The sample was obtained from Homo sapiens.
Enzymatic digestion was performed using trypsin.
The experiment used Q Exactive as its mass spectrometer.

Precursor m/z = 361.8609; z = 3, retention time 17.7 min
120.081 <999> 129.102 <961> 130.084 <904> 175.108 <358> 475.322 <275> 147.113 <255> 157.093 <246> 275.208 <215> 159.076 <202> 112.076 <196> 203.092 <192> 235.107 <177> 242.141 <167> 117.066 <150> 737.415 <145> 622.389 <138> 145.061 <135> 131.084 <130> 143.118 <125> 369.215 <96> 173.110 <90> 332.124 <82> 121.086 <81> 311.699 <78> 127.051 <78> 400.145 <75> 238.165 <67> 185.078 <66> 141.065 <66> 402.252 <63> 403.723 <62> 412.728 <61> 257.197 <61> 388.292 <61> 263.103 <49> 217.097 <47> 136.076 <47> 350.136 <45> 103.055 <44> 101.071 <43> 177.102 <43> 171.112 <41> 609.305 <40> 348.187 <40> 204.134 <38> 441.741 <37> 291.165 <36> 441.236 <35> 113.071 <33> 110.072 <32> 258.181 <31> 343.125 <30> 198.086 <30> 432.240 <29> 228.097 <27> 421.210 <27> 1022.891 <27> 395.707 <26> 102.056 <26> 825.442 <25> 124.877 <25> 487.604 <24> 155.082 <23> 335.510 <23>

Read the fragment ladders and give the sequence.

Neutral precursor mass: 1082.561 Da, from m/z 361.8609 at charge 3+.

y series, C-terminal end first, starting from the mass of water plus a proton (19.018):
y1 147.113: +128.095 = K
y2 275.208: +128.095 = K
y3 388.292: +113.084 = L/I
y4 475.322: +87.030 = S
y5 622.389: +147.067 = F
y6 737.415: +115.026 = D
The whole peptide (MH+) lies 346.15 above the last y ion, matching a gap (residues unknown)

From these steps alone: <gap 346.15>DFSLKK. I and L are not distinguished.

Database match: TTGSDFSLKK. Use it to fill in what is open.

The gap of 346.15 is TTGS, calculated 346.149.
The whole peptide comes to 1082.561 Da, against 1082.561 measured.

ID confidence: near certain, 99%
Interpreted peaks: 147.113 [y1] | 275.208 [y2] | 388.292 [y3] | 475.322 [y4] | 238.165 [y4^2+] | 622.389 [y5] | 311.699 [y5^2+] | 737.415 [y6] | 369.215 [y6^2+] | 412.728 [y7^2+] | 441.236 [y8^2+] | 129.102 [y1-18] | 130.084 [y1-17] | 257.197 [y2-18] | 258.181 [y2-17] | 403.723 [y7-18^2+] | 175.108 [a2] | 117.066 [GS-28 internal] | 127.051 [GS-18 internal] | 141.065 [TG-18 internal] | 145.061 [GS internal] | 159.076 [TG internal] | 217.097 [FS-18 internal] | 235.107 [FS internal] | 263.103 [DF internal] | 332.124 [SDF-18 internal] | 350.136 [SDF internal] | 120.081 [imm. F] | 441.741 [y8^2+ M+1]